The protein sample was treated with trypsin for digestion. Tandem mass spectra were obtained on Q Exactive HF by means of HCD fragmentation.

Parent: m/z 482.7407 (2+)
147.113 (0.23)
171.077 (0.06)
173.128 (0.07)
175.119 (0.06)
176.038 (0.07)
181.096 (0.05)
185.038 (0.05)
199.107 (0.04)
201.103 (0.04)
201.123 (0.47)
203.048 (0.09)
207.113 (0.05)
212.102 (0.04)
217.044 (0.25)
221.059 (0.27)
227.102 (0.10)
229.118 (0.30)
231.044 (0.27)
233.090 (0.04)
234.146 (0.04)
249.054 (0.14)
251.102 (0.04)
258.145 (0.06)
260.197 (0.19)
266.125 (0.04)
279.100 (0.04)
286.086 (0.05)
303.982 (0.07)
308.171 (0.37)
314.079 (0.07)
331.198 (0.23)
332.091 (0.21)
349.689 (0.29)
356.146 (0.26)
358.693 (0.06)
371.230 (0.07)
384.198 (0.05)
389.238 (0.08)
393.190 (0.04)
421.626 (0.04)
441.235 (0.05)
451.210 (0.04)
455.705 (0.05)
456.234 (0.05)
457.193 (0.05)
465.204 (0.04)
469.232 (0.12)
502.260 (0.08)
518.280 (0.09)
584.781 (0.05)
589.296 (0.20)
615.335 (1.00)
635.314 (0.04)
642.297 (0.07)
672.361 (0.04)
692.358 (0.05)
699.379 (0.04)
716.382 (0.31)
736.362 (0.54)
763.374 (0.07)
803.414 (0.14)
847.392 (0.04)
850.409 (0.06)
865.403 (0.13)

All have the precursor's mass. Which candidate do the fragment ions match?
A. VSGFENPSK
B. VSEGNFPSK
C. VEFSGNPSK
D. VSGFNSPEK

It's C: VEFSGNPSK.

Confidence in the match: 99%
Fragment annotation: y1 (147.113), y2 (234.146), y3 (331.198), y5 (502.260), y6 (589.296), y7 (736.362), y8 (865.403), b2 (229.118), y8-18 (847.392), a2 (201.123)
Looks chimeric with: ISQLEM[+15.9949]AR/2 at m/z 482.25, with y1 (175.119), y3 (393.190), y5 (635.314), y6 (763.374), y7 (850.409)